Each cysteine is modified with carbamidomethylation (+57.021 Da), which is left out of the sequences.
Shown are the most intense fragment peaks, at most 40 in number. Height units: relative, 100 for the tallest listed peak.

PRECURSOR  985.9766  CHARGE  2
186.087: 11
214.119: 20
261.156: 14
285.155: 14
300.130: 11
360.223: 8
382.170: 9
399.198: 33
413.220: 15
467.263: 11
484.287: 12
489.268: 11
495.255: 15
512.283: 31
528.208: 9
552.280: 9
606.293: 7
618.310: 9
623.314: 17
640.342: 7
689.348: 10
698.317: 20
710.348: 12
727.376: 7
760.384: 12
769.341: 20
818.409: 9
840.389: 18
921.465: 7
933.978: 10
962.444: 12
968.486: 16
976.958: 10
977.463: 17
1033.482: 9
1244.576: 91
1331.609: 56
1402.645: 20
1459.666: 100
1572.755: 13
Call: VNANIGASPNASDAAEEVNK
ID confidence: 98%
PTMs: none; Formula: C80H131N25O33; Calculated mass: 1969.9341 Da; Precursor mass error: +2.3 ppm; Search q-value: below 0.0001; Precursor neutral mass: 1969.939 Da
Assignments: y2 at 261.156, y3 at 360.223, y4 at 489.268, y5 at 618.310, y6 at 689.348, y7 at 760.384, y9 at 962.444, y10 at 1033.482, y12 at 1244.576, y13 at 1331.609, y14 at 1402.645, y15 at 1459.666, y16 at 1572.755, b2 at 214.119, b3 at 285.155, b4 at 399.198, b5 at 512.283, b7 at 640.342, b8 at 727.376, b4-NH3 at 382.170, b5-NH3 at 495.255, b6-NH3 at 552.280, b7-NH3 at 623.314, b8-NH3 at 710.348, a5 at 484.287, precursor-NH3²⁺ at 977.463, int. NA at 186.087, int. NAN at 300.130

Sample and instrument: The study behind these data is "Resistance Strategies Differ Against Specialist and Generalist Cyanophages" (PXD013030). Experimental condition: organism: Synechococcus; treatment: cyanophage infection. Enzymatic digestion was performed using trypsin. Fragmentation was carried out by HCD, with Q Exactive as the instrument.